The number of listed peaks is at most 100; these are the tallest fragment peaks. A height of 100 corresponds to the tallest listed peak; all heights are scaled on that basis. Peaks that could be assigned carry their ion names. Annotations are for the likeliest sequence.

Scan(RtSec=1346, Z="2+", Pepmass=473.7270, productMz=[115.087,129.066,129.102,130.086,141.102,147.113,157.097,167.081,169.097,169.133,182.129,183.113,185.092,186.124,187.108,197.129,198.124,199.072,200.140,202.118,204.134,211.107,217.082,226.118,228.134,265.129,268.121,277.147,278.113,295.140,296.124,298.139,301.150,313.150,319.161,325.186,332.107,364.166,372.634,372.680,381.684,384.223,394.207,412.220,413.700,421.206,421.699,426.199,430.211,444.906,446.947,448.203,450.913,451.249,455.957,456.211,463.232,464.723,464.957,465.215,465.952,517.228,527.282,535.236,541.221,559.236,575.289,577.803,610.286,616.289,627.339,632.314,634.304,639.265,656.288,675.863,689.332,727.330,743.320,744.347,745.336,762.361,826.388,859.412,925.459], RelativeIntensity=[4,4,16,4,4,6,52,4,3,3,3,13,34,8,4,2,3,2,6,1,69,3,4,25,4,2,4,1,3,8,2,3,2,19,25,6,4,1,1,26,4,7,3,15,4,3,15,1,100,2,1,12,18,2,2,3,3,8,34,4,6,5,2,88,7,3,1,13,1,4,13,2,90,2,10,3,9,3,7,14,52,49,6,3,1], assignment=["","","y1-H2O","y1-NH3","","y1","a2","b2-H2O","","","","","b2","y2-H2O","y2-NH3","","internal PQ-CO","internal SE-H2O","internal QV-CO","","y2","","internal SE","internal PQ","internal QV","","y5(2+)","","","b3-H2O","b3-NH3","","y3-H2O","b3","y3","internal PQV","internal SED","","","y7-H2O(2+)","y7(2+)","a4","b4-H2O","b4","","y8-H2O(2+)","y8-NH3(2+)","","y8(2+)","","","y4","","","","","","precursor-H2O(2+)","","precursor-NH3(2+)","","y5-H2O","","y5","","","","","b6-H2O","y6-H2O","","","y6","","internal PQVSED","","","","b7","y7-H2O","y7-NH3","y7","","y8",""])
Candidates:
1. SPQVSEDGK	0.99
Modifications: none
Formula: C38H63N11O17
Mass error: -0.9 ppm
Intensity explained: 81%
Bonds covered: 8 of 8
Protein match: PDZ and LIM domain protein 3 (PDLIM3, Q53GG5)
Taxon: Homo sapiens
Order not shown by the fragments: none

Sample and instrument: The origin of the sample is Homo sapiens. Peptide fragmentation: HCD.